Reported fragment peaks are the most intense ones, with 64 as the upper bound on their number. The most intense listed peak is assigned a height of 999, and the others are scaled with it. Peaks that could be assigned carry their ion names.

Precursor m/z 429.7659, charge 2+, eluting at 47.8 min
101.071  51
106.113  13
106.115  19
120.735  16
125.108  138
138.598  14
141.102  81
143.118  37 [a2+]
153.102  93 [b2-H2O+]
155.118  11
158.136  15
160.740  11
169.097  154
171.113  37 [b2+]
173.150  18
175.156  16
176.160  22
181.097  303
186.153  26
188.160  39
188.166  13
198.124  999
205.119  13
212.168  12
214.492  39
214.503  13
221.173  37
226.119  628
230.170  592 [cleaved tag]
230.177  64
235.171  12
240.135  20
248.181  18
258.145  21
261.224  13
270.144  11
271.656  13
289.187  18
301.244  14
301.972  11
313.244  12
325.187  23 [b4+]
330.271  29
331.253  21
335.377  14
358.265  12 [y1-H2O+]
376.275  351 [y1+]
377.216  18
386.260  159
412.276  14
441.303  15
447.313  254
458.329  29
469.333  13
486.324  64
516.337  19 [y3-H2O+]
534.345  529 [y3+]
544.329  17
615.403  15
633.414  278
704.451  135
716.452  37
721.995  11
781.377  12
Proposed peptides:
  GLPGTGK(+229.16) (0.65)
Precursor neutral mass: 857.517 Da

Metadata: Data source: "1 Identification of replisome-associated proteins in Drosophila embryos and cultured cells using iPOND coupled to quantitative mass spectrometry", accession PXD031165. The sample material stems from Drosophila melanogaster. Recorded for this sample: material: whole embryos; time: 3-5 h after egg laying (post-MZT); extract: iPOND streptavidin pull-down of EdU-labelled nascent chromatin; multiplexed conditions: EdU pulse and thymidine chase replicates. Proteins were proteolysed with trypsin. These are HCD spectra.